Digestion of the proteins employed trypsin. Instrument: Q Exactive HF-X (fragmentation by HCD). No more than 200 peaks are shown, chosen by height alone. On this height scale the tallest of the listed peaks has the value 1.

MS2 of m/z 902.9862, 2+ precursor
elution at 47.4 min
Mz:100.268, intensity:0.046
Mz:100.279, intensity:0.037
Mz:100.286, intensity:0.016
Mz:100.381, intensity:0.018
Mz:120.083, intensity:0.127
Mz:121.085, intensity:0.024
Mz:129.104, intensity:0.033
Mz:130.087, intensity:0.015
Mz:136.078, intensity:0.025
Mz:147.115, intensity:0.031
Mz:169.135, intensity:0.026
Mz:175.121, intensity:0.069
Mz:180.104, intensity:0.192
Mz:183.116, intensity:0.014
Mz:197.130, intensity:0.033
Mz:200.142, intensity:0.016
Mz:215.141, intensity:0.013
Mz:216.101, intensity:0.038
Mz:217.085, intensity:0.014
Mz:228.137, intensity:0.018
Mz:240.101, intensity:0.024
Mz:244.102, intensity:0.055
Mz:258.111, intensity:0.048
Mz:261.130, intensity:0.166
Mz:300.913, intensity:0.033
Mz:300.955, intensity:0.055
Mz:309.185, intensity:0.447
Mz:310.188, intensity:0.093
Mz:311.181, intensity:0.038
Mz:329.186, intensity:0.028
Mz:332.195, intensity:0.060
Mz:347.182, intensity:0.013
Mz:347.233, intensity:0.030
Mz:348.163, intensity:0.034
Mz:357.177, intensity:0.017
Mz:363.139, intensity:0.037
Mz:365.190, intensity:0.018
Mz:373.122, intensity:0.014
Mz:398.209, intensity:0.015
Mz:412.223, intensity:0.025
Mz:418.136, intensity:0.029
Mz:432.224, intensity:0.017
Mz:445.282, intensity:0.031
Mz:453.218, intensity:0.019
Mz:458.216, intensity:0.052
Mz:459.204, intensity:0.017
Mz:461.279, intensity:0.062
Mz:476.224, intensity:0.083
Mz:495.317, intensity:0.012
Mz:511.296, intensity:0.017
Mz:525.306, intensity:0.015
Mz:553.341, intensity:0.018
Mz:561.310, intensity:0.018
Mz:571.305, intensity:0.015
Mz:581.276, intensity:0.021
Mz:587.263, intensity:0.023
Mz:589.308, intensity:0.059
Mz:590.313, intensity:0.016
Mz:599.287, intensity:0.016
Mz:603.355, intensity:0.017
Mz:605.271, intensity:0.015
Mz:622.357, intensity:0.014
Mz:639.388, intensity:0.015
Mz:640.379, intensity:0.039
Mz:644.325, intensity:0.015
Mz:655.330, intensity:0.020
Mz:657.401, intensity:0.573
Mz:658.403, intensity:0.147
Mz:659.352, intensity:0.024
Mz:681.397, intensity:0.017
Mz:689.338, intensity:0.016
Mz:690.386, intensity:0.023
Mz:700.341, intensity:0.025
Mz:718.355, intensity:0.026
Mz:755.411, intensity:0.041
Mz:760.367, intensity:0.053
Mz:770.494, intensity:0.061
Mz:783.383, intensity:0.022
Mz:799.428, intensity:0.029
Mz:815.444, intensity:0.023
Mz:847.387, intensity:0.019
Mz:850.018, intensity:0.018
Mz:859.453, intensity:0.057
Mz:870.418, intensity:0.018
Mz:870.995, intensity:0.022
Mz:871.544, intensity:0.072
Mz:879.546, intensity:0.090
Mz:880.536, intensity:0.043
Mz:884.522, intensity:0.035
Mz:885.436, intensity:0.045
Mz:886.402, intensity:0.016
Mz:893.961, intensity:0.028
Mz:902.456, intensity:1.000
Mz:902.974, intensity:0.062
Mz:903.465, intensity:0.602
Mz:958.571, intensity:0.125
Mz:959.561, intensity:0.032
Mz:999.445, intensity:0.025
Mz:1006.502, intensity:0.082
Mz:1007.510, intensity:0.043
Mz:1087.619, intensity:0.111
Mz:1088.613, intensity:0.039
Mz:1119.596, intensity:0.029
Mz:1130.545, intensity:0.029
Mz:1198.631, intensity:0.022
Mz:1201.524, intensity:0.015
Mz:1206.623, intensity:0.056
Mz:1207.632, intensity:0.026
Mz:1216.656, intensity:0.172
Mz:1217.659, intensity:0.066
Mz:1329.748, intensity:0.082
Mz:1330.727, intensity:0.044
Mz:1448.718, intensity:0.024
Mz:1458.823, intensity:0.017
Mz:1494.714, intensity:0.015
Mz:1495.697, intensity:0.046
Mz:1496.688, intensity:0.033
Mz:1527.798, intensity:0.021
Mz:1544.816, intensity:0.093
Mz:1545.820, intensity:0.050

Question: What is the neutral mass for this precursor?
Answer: 1803.958 Da, i.e. (m/z − 1.00728) × 2.

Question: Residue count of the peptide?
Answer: 16 residues.

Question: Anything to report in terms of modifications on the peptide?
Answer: Yes, record oxidation on M2.

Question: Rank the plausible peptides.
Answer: LM(+15.99)SQLEESTIPVNSLK
Chance of being right: 99%

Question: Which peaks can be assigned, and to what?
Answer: 657.401 [y6]; 1216.656 [y11]; 261.130 [b2]; 658.403 [y6+i]; 958.571 [y9]; 1087.619 [y10]; 1544.816 [y14]; 476.224 [b4]; 1329.748 [y12]; 871.544 [y8]; 1217.659 [y11+i]; 461.279 [y4]; 770.494 [y7]; 589.308 [b5]; 458.216 [b4-H2O]; 1545.820 [y14+i]; 1088.613 [y10+i]; 640.379 [y6-NH3]; 363.139 [int M(+15.99)SQ]; 348.163 [b3]; 197.130 [b2-CH4SO]; 129.104 [y1-H2O]; 147.115 [y1]; 347.233 [y3]; 1130.545 [b10-H2O]; 329.186 [int SQL]; 718.355 [b6]; 412.223 [b4-CH4SO]; 700.341 [b6-H2O]; 1198.631 [y11-H2O]; 1527.798 [y14-NH3]; 847.387 [b7]; 459.204 [b4-NH3]; 511.296 [int PVNSL]; 590.313 [b5+i]; 639.388 [y6-H2O]; 130.087 [y1-NH3]; 398.209 [int PVNS]; 571.305 [b5-H2O]

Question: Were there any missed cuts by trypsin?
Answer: Missed cleavages: none.

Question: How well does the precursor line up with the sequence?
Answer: The expected m/z is 902.9717, making the error +16.1 ppm.

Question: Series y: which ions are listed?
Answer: y1, y3, y4, y6, y7, y8, y9, y10, y11, y12 and y14.